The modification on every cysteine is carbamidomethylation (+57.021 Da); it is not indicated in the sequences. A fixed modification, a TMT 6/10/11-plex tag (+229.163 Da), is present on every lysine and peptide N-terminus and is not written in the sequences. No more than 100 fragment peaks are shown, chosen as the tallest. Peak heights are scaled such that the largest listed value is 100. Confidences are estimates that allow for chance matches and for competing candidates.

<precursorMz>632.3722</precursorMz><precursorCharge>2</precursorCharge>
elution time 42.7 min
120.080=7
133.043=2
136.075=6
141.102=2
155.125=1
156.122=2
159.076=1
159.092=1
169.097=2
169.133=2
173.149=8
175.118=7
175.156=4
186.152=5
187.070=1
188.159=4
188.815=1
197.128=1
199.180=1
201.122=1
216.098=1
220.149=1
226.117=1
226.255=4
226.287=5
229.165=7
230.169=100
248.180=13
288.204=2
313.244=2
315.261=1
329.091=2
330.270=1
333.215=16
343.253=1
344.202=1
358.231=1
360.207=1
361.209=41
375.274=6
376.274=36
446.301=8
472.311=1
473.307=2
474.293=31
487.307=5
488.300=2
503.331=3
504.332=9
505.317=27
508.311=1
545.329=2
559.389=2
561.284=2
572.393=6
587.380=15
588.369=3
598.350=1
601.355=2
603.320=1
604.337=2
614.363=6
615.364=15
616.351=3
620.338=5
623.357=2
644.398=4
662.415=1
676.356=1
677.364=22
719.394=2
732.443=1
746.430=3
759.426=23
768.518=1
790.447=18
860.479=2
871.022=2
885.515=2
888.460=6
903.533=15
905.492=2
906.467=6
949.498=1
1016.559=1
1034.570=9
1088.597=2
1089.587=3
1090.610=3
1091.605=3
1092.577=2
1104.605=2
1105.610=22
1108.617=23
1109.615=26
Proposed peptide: MLLGDEK
Confidence in the match: 99%
Next best: -
Mods: only the fixed ones; Molecular formula: C50[13C]8H100N10[15N]2O16S; Calculated monoisotopic mass: 1262.7310 Da; Share of listed intensity explained: 56%; Protein: E3 ubiquitin-protein ligase listerin (LTN1, O94822); Position in protein: 632-638; Protein's organism: Homo sapiens; Neutral mass: 1262.730 Da; Order not shown by the fragments: none
Marked peaks:
230.17	cleaved tag
333.22	a1
361.21	b1
376.27	y1
446.30	a2
474.29	b2
487.31	y2-18
505.32	y2
587.38	b3
603.32	y3-17
620.34	y3
644.40	b4
677.36	y4
759.43	b5
790.45	y5
885.52	y6-18
888.46	b6
903.53	y6

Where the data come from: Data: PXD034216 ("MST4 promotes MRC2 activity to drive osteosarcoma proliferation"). The sample originates from Homo sapiens. Conditions of this sample: strain: SaOS-2; material: osteosarcoma cells; tmt mix: MST4 overexpression and empty vector control, three replicates each. Peptides were generated by digestion with trypsin. Instrument: Orbitrap Fusion (fragmentation by HCD).